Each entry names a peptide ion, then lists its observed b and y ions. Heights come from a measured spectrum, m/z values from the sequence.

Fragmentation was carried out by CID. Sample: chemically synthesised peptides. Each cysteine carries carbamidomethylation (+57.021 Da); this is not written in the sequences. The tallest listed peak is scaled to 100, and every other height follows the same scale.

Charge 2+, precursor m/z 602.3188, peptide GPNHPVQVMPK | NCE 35
[
244.166 (30.0) "y2"
252.122 (3.0) "b5^2+"
365.685 (1.0) "b7^2+"
375.206 (12.0) "y3"
399.731 (4.0) "y7^2+"
406.183 (28.0) "b4"
415.219 (2.0) "b8^2+"
468.260 (27.0) "y8^2+"
474.274 (3.0) "y4"
480.740 (3.0) "b9^2+"
503.236 (2.0) "b5"
525.282 (19.0) "y9^2+"
529.266 (2.0) "b10^2+"
573.808 (8.0) "y10^2+"
701.401 (4.0) "y6"
730.363 (4.0) "b7"
798.454 (100.0) "y7"
829.432 (19.0) "b8"
935.513 (17.0) "y8"
960.472 (90.0) "b9"
1049.556 (4.0) "y9"
]

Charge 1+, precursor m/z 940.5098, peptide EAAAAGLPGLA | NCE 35
[
357.213 (22.0) "y4"
414.198 (1.0) "b5"
470.297 (3.0) "y5"
471.220 (5.0) "b6"
527.319 (5.0) "y6"
584.304 (100.0) "b7"
598.356 (8.0) "y7"
669.393 (5.0) "y8"
681.357 (4.0) "b8"
738.378 (10.0) "b9"
740.430 (4.0) "y9"
851.462 (95.0) "b10"
]

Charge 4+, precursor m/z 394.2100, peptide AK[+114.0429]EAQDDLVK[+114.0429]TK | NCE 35
[
147.113 (3.0) "y1"
157.595 (5.0) "b2^2+"
222.116 (3.0) "b3^2+"
234.822 (3.0) "y5^3+"
245.653 (11.0) "y3^2+"
248.160 (29.0) "y2"
257.635 (21.0) "b4^2+"
295.187 (21.0) "y4^2+"
311.506 (5.0) "y7^3+"
314.182 (14.0) "b2"
321.664 (19.0) "b5^2+"
351.729 (12.0) "y5^2+"
354.193 (7.0) "y8^3+"
377.872 (12.0) "y9^3+"
379.177 (14.0) "b6^2+"
409.243 (15.0) "y6^2+"
420.886 (5.0) "y10^3+"
436.691 (32.0) "b7^2+"
443.225 (24.0) "b3"
466.756 (59.0) "y7^2+"
476.576 (3.0) "b11^3+"
490.298 (100.0) "y3"
493.233 (64.0) "b8^2+"
501.598 (4.0) "y11^3+"
514.262 (8.0) "b4"
530.785 (24.0) "y8^2+"
542.767 (6.0) "b9^2+"
566.304 (11.0) "y9^2+"
589.367 (23.0) "y4"
630.825 (11.0) "y10^2+"
642.321 (5.0) "b5"
663.836 (1.0) "b10^2+"
702.451 (2.0) "y5"
757.348 (1.0) "b6"
872.374 (10.0) "b7"
]

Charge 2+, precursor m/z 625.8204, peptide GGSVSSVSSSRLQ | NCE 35
[
260.160 (6.0) "y2"
301.151 (3.0) "b4"
388.183 (3.0) "b5"
416.262 (10.0) "y3"
475.215 (4.0) "b6"
503.294 (20.0) "y4"
525.283 (5.0) "y10^2+"
552.786 (6.0) "b12^2+"
568.799 (3.0) "y11^2+"
574.283 (16.0) "b7"
590.326 (42.0) "y5"
661.315 (7.0) "b8"
677.358 (100.0) "y6"
748.347 (3.0) "b9"
776.426 (23.0) "y7"
835.379 (3.0) "b10"
863.458 (22.0) "y8"
950.490 (28.0) "y9"
991.480 (15.0) "b11"
1104.564 (17.0) "b12"
]

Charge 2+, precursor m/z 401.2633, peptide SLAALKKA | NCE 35
[
201.123 (43.0) "b2"
218.150 (9.0) "y2"
265.687 (2.0) "y5^2+"
272.160 (16.0) "b3"
301.205 (40.0) "y6^2+"
343.198 (7.0) "b4"
346.245 (8.0) "y3"
356.739 (6.0) "b7^2+"
357.747 (10.0) "y7^2+"
456.282 (5.0) "b5"
459.329 (15.0) "y4"
530.366 (30.0) "y5"
584.377 (4.0) "b6"
601.403 (100.0) "y6"
712.472 (3.0) "b7"
]

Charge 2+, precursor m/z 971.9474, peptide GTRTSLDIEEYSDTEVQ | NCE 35
[
315.178 (2.0) "b3"
375.187 (2.0) "y3"
416.225 (3.0) "b4"
422.730 (1.0) "b8^2+"
476.235 (5.0) "y4"
487.251 (3.0) "b9^2+"
503.257 (2.0) "b5"
551.772 (2.0) "b10^2+"
591.262 (3.0) "y5"
616.341 (14.0) "b6"
633.304 (2.0) "b11^2+"
676.820 (2.0) "b12^2+"
678.294 (16.0) "y6"
731.368 (32.0) "b7"
734.334 (4.0) "b13^2+"
784.857 (10.0) "b14^2+"
841.357 (31.0) "y7"
844.452 (44.0) "b8"
849.379 (30.0) "b15^2+"
892.913 (3.0) "y15^2+"
898.913 (100.0) "b16^2+"
943.437 (19.0) "y16^2+"
973.495 (2.0) "b9"
1099.443 (17.0) "y9"
1102.537 (44.0) "b10"
1212.527 (9.0) "y10"
1265.601 (59.0) "b11"
1327.554 (5.0) "y11"
1352.633 (17.0) "b12"
1440.638 (2.0) "y12"
1467.660 (17.0) "b13"
1568.708 (14.0) "b14"
1628.717 (1.0) "y14"
1697.750 (32.0) "b15"
1796.818 (15.0) "b16"
]

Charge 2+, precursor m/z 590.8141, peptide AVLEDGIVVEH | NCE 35
[
171.113 (3.0) "b2"
284.197 (11.0) "b3"
285.119 (7.0) "y2"
298.674 (1.0) "y5^2+"
384.188 (27.0) "y3"
413.239 (11.0) "b4"
449.219 (2.0) "y8^2+"
483.256 (45.0) "y4"
505.761 (100.0) "y9^2+"
528.266 (21.0) "b5"
555.295 (10.0) "y10^2+"
596.340 (3.0) "y5"
653.362 (25.0) "y6"
698.372 (23.0) "b7"
768.389 (55.0) "y7"
797.440 (21.0) "b8"
896.509 (7.0) "b9"
897.431 (49.0) "y8"
1010.515 (52.0) "y9"
1025.551 (3.0) "b10"
]

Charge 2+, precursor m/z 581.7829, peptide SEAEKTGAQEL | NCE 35
[
217.082 (19.0) "b2"
261.145 (12.0) "y2"
288.119 (7.0) "b3"
352.167 (1.0) "b7^2+"
373.706 (5.0) "y7^2+"
389.203 (13.0) "y3"
417.162 (18.0) "b4"
438.227 (2.0) "y8^2+"
451.714 (12.0) "b9^2+"
460.240 (9.0) "y4"
473.746 (16.0) "y9^2+"
516.236 (100.0) "b10^2+"
517.262 (47.0) "y5"
538.267 (23.0) "y10^2+"
545.257 (16.0) "b5"
618.309 (31.0) "y6"
646.304 (12.0) "b6"
703.326 (7.0) "b7"
746.404 (48.0) "y7"
774.363 (22.0) "b8"
875.447 (36.0) "y8"
902.421 (51.0) "b9"
946.484 (49.0) "y9"
1031.464 (8.0) "b10"
]